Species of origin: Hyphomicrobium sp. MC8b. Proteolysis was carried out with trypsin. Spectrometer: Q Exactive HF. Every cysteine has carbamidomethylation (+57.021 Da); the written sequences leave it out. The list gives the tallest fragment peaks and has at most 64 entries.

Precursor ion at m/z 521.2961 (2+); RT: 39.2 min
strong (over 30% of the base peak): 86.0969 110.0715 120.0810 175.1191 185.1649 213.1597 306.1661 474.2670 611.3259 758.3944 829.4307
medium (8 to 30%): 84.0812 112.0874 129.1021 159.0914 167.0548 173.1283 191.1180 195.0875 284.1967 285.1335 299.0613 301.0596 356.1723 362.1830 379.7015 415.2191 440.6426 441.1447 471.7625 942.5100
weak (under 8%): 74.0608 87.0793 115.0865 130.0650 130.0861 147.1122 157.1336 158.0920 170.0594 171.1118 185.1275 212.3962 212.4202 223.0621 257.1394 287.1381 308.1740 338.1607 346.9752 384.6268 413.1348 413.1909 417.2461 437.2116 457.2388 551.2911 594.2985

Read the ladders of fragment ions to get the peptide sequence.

With a charge of 2+, the precursor at m/z 521.2961 amounts to 1040.578 Da as a neutral molecule.

From the C-terminus, the y series, with water plus one proton (19.018) as its origin:
y1 175.1191: +156.1013 = R
y3 417.2461: +242.1270 = possibly E + L/I, or K + N
y4 474.2670: +57.0209 = G
y5 611.3259: +137.0589 = H
y6 758.3944: +147.0685 = F
y7 829.4307: +71.0363 = A
y8 942.5100: +113.0793 = L/I
From: last y ion; to: whole peptide (MH+); difference: 99.07 = V

b ions, from the N-terminus, starting at a proton (1.007):
b2 213.1597: +212.1524 = possibly L/I + V
b3 284.1967: +71.0370 = A

What the steps support is VLAFHG<242.1270>R; they leave the rest open. L = Leu or Ile.

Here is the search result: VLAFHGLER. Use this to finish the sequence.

LE accounts for the 242.1270 gap (calc. 242.127).
The peptide's calculated mass is 1040.577 Da.

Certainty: almost certain
Peak identities: y1 175.1191 | y3 417.2461 | y4 474.2670 | y5 611.3259 | y5^2 306.1661 | y6 758.3944 | y6^2 379.7015 | y7 829.4307 | y7^2 415.2191 | y8 942.5100 | y8^2 471.7625 | b2 213.1597 | b3 284.1967 | y1-NH3 158.0920 | y2-NH3 287.1381 | y4-NH3 457.2388 | y5-NH3 594.2985 | a2 185.1649 | int. LA-CO 157.1336 | int. GL 171.1118 | int. LA 185.1275 | int. HG 195.0875 | int. FH-CO 257.1394 | int. FH 285.1335 | int. HGL 308.1740 | int. AFH 356.1723 | int. AFHG 413.1909 | int. HGLE 437.2116 | imm. L/I 86.0969 | imm. H 110.0715 | imm. R-NH3 112.0874 | imm. F 120.0810